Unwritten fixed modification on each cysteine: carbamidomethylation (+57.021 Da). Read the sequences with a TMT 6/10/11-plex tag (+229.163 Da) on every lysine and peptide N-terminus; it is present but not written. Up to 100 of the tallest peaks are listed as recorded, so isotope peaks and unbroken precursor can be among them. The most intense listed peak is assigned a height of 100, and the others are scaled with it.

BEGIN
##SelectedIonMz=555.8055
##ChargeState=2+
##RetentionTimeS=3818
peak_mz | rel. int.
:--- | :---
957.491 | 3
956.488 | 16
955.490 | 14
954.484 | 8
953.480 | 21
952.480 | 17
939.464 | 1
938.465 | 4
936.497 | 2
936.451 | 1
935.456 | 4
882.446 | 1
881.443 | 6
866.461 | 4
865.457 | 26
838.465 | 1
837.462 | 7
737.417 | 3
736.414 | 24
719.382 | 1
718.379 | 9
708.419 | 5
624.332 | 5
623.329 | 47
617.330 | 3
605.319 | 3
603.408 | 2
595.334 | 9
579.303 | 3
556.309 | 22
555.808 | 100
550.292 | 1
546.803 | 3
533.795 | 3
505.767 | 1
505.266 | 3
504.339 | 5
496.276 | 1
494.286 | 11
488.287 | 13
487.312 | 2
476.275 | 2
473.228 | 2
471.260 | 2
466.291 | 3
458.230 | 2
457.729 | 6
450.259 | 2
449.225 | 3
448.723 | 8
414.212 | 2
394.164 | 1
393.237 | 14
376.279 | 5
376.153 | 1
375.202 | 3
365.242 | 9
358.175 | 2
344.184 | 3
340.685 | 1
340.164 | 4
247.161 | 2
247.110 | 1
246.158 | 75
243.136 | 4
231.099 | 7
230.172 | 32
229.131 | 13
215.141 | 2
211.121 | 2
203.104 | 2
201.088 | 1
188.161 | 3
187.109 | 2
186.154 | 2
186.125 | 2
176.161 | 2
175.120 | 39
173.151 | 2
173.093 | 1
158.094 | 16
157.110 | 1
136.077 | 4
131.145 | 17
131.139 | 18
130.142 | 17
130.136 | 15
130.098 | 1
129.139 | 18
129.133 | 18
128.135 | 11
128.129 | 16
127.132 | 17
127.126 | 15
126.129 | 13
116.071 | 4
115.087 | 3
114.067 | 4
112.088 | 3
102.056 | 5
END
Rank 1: YTELEAR
Assignment confidence: 0.99
Runners-up: none
Modified residues: only the fixed ones
Chemical formula: C46[13C]4H80N11[15N]O16
Calculated monoisotopic mass: 1109.5920 Da
Precursor mass error: +4.0 ppm
Share of listed intensity explained: 80%
Bond coverage: 6 of 6
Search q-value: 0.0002
From protein: Citrate synthase (Dhaf_0903, B8FY79)
Location: 228-234
Protein's organism: Desulfitobacterium hafniense
Matched peaks:
m/z 175.120: y1
m/z 246.158: y2
m/z 375.202: y3
m/z 488.287: y4
m/z 617.330: y5
m/z 718.379: y6
m/z 393.237: b1
m/z 494.286: b2
m/z 623.329: b3
m/z 736.414: b4
m/z 865.457: b5
m/z 936.497: b6
m/z 157.110: y1-H2O
m/z 158.094: y1-NH3
m/z 229.131: y2-NH3
m/z 358.175: y3-NH3
m/z 471.260: y4-NH3
m/z 476.275: b2-H2O
m/z 605.319: b3-H2O
m/z 365.242: a1
m/z 466.291: a2
m/z 595.334: a3
m/z 708.419: a4
m/z 837.462: a5
m/z 546.803: p-H2O 2+
m/z 555.808: p 2+
m/z 173.093: int EA-CO
m/z 201.088: int EA
m/z 203.104: int TE-CO
m/z 215.141: int EL-CO
m/z 231.099: int TE
m/z 243.136: int EL
m/z 344.184: int TEL
m/z 473.228: int TELE
m/z 102.056: Imm-E
m/z 112.088: Imm-R-NH3
m/z 136.077: Imm-Y
m/z 230.172: cleaved tag
m/z 126.129: tag reporter
m/z 127.126: tag reporter
m/z 127.132: tag reporter
m/z 128.129: tag reporter
m/z 128.135: tag reporter
m/z 129.133: tag reporter
m/z 129.139: tag reporter
m/z 130.136: tag reporter
m/z 130.142: tag reporter
m/z 131.139: tag reporter
m/z 131.145: tag reporter
m/z 247.161: y2 13C
m/z 556.309: p 2+ 13C
m/z 624.332: b3 13C
m/z 719.382: y6 13C
m/z 737.417: b4 13C
m/z 838.465: a5 13C
m/z 866.461: b5 13C

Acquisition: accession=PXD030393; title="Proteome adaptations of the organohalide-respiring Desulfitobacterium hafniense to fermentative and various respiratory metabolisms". The sample was obtained from Desulfitobacterium hafniense DCB-2. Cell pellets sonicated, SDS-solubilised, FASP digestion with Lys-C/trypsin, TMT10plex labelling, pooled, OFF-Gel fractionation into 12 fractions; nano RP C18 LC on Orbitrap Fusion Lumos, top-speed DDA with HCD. Recorded for this sample: strain: DCB-2; material: cells; extract: OFF-Gel peptide fraction; fraction: 02. Protein digestion was performed with trypsin. Fragmentation: HCD; instrument: Orbitrap Fusion Lumos.